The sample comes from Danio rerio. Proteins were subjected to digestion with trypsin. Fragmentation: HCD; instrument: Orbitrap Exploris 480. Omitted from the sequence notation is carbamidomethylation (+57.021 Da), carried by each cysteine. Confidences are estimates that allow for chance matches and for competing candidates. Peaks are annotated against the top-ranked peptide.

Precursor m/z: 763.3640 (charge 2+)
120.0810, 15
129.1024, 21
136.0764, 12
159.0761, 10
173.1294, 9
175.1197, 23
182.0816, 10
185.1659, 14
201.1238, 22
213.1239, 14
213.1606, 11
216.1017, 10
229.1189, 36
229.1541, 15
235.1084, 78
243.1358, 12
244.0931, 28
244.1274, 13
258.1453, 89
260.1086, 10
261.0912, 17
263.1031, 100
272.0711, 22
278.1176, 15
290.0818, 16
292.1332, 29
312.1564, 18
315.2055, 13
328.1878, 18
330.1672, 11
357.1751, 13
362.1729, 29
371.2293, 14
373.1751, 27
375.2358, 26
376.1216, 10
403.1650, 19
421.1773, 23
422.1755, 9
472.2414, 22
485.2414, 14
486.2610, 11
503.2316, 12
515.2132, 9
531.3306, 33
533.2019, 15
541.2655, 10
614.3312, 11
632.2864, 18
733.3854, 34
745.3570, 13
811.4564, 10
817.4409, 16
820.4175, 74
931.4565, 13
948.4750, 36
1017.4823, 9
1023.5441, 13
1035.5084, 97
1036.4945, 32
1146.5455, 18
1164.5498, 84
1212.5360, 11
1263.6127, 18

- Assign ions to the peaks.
  175.1197 is y(1); 375.2358 is y(3); 531.3306 is y(5); 733.3854 is y(7); 820.4175 is y(8); 948.4750 is y(9); 1035.5084 is y(10); 1164.5498 is y(11); 1263.6127 is y(12); 263.1031 is b(2); 362.1729 is b(3); 931.4565 is y(9)-NH3; 1146.5455 is y(11)-H2O; 235.1084 is a(2); 173.1294 is int VT-CO; 201.1238 is int VT; 229.1189 is int VE; 258.1453 is int GVT; 373.1751 is int DGVT; 120.0810 is imm(F)

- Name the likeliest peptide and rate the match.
  1. DFVESQSSDGVTVR, 99%

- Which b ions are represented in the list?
  b2 and b3.

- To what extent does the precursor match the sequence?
  The theoretical m/z is 763.3601, which gives an error of +5.1 ppm.

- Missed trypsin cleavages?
  No site was missed.